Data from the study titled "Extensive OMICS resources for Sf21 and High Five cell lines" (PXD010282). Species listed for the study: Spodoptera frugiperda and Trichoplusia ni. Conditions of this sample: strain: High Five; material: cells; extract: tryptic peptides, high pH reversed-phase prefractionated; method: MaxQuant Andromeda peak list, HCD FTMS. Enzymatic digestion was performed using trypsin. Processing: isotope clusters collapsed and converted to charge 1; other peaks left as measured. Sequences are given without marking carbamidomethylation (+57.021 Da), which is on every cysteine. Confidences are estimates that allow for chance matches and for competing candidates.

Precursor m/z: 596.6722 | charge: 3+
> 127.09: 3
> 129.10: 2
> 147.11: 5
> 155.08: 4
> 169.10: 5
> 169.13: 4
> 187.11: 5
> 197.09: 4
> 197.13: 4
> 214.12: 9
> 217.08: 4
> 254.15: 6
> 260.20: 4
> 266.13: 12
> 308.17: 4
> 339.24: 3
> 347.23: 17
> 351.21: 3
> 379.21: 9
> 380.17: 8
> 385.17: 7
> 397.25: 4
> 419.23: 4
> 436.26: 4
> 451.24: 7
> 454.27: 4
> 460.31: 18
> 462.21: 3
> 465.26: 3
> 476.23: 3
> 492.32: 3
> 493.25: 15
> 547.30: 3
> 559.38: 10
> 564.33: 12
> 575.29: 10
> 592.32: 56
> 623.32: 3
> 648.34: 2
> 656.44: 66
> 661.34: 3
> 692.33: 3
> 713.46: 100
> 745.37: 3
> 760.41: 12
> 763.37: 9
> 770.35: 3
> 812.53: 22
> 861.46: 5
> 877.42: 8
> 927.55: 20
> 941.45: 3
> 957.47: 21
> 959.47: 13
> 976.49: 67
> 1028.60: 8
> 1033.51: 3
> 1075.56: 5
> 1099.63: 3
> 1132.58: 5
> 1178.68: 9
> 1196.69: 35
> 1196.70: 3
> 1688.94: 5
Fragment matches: y1 +K at 147.11, y2 +I at 260.20, y3 +S at 347.23, y4 +I at 460.31, y5 +V at 559.38, y6 +P at 656.44, y7 +G at 713.46, y8 +V at 812.53, y9 +D at 927.55, y10 +T at 1028.60, y12 +PA at 1196.69, y17 at 1688.94, b2 +VN at 214.12, b6 at 592.32, b8 +PA at 760.41, b9 +T at 861.46, b10 +D at 976.49, b11 +V at 1075.56, b12 +G at 1132.58, y1-H2O at 129.10, y12-H2O at 1178.68, b2-NH3 at 197.09, b5-NH3 at 462.21, b6-NH3 at 575.29, a6 at 564.33, internal GP-CO at 127.09, internal GP at 155.08, internal PA at 169.10, internal PV-CO at 169.13, internal PV at 197.13, internal TD at 217.08, internal VGP at 254.15, internal AGH at 266.13, internal GHI at 308.17, internal AGHI at 379.21, internal NAGH at 380.17, internal PATD at 385.17, internal PVIS at 397.25
Suggested sequence: VNAGHIPATDVGPVISIK
Reliability: high, 99%
Mods: none; Precursor mass error: +0.4 ppm; Explained intensity: 81%; Protein: Probable methylmalonate-semialdehyde/malonate-semialdehyde dehydrogenase [acylating], mitochondrial (LOC113496236, A0A7E5VSR9); Protein's organism: Trichoplusia ni; Order taken from the database: A3-I6, P7-A8